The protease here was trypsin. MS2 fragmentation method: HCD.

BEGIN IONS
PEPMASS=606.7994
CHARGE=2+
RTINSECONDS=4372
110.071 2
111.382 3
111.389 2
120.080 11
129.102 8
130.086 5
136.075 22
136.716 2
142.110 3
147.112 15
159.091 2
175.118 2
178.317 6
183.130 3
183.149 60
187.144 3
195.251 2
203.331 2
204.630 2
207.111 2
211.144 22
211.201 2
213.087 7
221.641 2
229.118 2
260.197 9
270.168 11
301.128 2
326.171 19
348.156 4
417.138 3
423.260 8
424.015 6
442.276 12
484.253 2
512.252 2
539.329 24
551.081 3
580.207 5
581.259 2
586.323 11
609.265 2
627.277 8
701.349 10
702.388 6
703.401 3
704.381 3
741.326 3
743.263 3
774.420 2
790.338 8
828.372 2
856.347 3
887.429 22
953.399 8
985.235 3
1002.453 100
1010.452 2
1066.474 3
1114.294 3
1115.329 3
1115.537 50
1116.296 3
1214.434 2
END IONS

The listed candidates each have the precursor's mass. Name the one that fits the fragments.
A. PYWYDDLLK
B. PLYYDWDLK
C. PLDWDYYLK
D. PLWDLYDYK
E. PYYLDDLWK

C
The number of matched b and y ions is 5 for A, 7 for B, 15 for C, 7 for D and 3 for E.

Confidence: 99%
Fragment annotation: 129.10 (y1-H2O+), 130.09 (y1-NH3+), 136.08 (immonium Y), 147.11 (y1+), 159.09 (immonium W), 183.15 (a2+), 211.14 (b2+), 229.12 (internal-LD), 260.20 (y2+), 326.17 (b3+), 417.14 (internal-DWD), 423.26 (y3+), 484.25 (a4+), 512.25 (b4+), 580.21 (internal-DWDY), 586.32 (y4+), 609.27 (b5-H2O+), 627.28 (b5+), 701.35 (y5+), 790.34 (b6+), 887.43 (y6+), 953.40 (b7+), 1002.45 (y7+), 1066.47 (b8+), 1115.54 (y8+)